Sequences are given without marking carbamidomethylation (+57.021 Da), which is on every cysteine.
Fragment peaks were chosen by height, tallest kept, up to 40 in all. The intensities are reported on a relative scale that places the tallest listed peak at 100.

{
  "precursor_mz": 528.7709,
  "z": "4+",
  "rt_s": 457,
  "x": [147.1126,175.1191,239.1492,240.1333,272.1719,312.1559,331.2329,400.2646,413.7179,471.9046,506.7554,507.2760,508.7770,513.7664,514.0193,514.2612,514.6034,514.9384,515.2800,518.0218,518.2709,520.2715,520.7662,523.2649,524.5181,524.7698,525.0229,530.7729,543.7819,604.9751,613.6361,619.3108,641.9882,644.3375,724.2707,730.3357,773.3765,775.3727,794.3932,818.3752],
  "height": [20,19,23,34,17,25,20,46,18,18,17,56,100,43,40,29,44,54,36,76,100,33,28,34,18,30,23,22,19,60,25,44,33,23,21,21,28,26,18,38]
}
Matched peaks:
m/z 175.12: y_1
m/z 272.17: y_2
m/z 400.26: y_3
m/z 506.76: y_8-NH3^2
m/z 513.77: b_8^2
m/z 524.52: prec-NH3^4
m/z 524.77: prec-NH3^4 isotope
m/z 525.02: prec-NH3^4 2nd isotope
m/z 543.78: y_9^2
m/z 604.98: y_15^3
m/z 644.34: y_5
m/z 730.34: y_12^2
m/z 773.38: y_6
m/z 794.39: y_13^2
Best candidate: [Carbamyl]-KQPKKDEEGQKEEDKPR
Assignment confidence: fairly confident, 90%
Mods: carbamylation on the N-terminus; Theoretical neutral mass: 2111.0607 Da; Share of listed intensity explained: 28%; Backbone bonds with an ion: 9 of 16; Organism: Homo sapiens; Observed mass: 2111.054 Da

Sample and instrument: Sample organism: Homo sapiens. Sample conditions: strain: LoVo. Proteins were subjected to digestion with trypsin. The fragmentation method was HCD.